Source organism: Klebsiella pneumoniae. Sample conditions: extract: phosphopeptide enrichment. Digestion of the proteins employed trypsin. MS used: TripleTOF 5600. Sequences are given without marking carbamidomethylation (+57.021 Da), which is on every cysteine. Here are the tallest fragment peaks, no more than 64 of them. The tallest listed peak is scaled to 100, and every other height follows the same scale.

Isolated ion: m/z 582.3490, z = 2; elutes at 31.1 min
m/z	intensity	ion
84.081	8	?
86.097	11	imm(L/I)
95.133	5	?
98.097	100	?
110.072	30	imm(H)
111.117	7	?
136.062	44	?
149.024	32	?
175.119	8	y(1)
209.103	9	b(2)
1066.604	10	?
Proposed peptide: HALSILPSVAR
ID confidence: 60%
Other possibilities: something else (40%)
Neutral mass: 1162.683 Da